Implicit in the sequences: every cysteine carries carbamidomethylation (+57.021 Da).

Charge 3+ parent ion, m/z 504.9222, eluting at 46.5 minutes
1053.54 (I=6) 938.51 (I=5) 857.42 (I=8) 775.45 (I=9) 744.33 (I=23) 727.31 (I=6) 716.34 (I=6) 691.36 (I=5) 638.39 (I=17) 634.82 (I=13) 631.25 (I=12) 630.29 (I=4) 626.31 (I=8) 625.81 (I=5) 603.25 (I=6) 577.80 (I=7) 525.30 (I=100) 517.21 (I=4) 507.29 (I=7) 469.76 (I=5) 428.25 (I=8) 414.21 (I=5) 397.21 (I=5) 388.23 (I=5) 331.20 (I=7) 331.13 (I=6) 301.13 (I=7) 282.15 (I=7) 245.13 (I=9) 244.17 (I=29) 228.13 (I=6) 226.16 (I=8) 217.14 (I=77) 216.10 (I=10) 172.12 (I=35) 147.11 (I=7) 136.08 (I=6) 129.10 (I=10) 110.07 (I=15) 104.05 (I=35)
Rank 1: MLNTN[+0.9840]YHLPPSPK [98%]
Mass error: +0.3 ppm
Matched intensity: 81%
Cleavages seen: 12 of 12
Source protein: ATP synthase F(0) complex subunit 8 (MT-ATP8, P03928)
Protein positions: 28-40
Species: Homo sapiens
Measured neutral mass: 1511.745 Da
Order taken from the database: none
Annotated peaks: [(104.05, "immonium M"), (110.07, "immonium H"), (129.10, "y1-H2O"), (136.08, "immonium Y"), (147.11, "y1"), (216.10, "int(NT)"), (217.14, "a2"), (226.16, "y2-H2O"), (228.13, "int(LN)"), (244.17, "y2"), (245.13, "b2"), (282.15, "int(PPS)"), (301.13, "int(YH)"), (331.13, "int(NTN[+0.9840])"), (331.20, "y3"), (388.23, "y7^2+"), (414.21, "int(YHL)"), (428.25, "y4"), (469.76, "y8^2+"), (507.29, "y5-H2O"), (517.21, "int(TN[+0.9840]YH)"), (525.30, "y5"), (577.80, "y10^2+"), (625.81, "y11-H2O^2+"), (626.31, "y11-NH3^2+"), (634.82, "y11^2+"), (638.39, "y6"), (691.36, "y12^2+"), (775.45, "y7"), (938.51, "y8"), (1053.54, "y9")]

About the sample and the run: Sample species: Homo sapiens. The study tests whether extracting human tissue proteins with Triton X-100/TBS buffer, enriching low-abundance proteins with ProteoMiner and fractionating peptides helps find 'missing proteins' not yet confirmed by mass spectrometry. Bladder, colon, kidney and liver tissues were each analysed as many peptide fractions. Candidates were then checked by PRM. Sample details: material: bladder tissue; method: LC-MS/MS, Q Exactive HF. Enzymatic digestion was performed using trypsin. Fragmentation used: HCD.